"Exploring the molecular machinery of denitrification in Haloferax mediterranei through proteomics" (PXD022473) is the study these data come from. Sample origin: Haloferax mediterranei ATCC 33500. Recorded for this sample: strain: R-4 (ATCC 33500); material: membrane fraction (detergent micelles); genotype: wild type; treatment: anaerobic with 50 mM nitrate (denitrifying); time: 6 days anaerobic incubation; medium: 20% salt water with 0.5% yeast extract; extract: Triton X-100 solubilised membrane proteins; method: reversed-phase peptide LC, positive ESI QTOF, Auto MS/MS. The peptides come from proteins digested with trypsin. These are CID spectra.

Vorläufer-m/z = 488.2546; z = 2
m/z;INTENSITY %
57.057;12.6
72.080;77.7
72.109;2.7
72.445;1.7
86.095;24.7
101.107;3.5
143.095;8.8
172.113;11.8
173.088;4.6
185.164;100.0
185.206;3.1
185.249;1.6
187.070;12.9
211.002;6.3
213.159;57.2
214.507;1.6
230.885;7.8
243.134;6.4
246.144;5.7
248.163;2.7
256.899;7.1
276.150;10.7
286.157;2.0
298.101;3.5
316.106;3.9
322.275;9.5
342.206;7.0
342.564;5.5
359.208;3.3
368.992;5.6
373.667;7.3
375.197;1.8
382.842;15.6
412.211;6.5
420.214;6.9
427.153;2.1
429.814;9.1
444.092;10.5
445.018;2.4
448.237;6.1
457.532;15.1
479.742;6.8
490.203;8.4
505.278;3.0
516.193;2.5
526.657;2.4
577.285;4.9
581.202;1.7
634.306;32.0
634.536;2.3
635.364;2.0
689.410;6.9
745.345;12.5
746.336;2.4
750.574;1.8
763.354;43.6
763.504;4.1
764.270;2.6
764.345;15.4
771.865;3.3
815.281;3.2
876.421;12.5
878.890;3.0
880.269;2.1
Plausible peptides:
- VLEGEEATK | near certain, 99%
Formula: C41H70N10O17; Theoretical neutral mass: 974.4920 Da; Error: +2.7 ppm; Intensity explained: 62%; Cleavages seen: 6 of 8; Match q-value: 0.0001; Protein match: ABC-type iron(III) transport system,substrate-binding protein (sfuA, I3R5I9); Protein positions: 230-238; Observed mass: 974.495 Da
Peak assignments: 72.080 imm(V), 86.095 imm(L/I), 101.107 imm(K), 185.164 a2, 187.070 internal EG, 213.159 b2, 243.134 internal LE, 248.163 y2, 342.206 b3, 373.667 y7-NH3++, 448.237 y4, 479.742 precursor-NH3++, 577.285 y5, 634.306 y6, 745.345 y7-H2O, 763.354 y7, 876.421 y8